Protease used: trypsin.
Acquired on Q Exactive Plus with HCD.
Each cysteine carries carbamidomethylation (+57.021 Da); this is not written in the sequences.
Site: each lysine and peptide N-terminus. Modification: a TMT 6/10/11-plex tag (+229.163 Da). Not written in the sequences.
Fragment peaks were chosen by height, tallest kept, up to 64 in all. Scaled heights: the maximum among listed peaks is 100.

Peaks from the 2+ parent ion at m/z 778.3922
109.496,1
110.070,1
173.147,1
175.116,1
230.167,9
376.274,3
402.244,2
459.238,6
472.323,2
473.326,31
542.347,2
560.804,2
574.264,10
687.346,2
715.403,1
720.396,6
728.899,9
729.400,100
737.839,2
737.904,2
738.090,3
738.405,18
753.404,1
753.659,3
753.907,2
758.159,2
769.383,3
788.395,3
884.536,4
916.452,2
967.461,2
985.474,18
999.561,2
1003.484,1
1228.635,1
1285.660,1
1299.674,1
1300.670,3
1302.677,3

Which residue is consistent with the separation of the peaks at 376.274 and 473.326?
The separation is 97.052, consistent with proline (P) at residue mass 97.053.

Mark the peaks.
y1+ at 376.274, y2+ at 473.326, b3+ at 459.238, b4+ at 574.264, b5+ at 687.346, b6+ at 788.395, b7+ at 916.452, y3-H3PO4+ at 542.347, y6-H3PO4+ at 884.536, y7-H3PO4+ at 999.561, b8-H3PO4+ at 985.474, parent-H3PO4++ at 729.400, parent-H2O++ at 769.383, intact tag at 230.167

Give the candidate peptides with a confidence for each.
* GGDDLTQS[Phospho]PK 0.99